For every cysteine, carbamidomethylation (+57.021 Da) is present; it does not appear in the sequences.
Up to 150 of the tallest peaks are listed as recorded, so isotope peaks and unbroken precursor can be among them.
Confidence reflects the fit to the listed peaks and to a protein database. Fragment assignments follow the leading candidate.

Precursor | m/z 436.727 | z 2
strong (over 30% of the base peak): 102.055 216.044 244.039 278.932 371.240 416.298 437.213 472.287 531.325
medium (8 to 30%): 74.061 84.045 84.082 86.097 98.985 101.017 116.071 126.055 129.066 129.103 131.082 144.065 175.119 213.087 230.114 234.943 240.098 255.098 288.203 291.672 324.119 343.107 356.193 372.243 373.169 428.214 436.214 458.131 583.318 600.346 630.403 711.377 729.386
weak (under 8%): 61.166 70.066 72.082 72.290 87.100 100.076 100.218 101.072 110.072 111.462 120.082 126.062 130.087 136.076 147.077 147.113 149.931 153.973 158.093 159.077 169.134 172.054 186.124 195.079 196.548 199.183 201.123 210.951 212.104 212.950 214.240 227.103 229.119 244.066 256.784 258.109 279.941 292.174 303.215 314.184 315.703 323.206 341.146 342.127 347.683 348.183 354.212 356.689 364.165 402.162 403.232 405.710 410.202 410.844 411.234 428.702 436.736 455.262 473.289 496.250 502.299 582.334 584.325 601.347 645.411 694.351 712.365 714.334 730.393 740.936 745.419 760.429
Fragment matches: 70.07 (immonium P), 74.06 (immonium T), 86.10 (immonium L/I), 87.10 (immonium L/I isotope), 116.07 (a(1)), 144.07 (b(1)), 158.09 (y(1)-NH3), 175.12 (y(1)), 356.19 (y(7)-H2O++), 356.69 (y(7)-NH3++), 373.17 (b(4)), 403.23 (y(3)), 428.21 (parent-NH3++), 583.32 (b(6)), 584.33 (b(6) isotope), 711.38 (y(7)-H2O), 712.37 (y(7)-NH3), 729.39 (y(7)), 730.39 (y(7) isotope)
Best match: (ac)-TGTAPLDR [strong, 85%]
Molecular formula: C36H61N11O14 | Theoretical neutral mass: 871.4399 Da | Bond coverage: 5 of 7 | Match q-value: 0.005 | Residues whose order the peaks leave open: G2-A4

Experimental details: The sample was sourced from Mus musculus. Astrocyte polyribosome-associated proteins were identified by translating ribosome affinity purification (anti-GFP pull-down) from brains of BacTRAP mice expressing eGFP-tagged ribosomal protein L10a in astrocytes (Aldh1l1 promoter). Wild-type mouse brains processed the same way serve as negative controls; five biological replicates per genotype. For digestion, trypsin was used. Instrument: Q Exactive HF (fragmentation by HCD).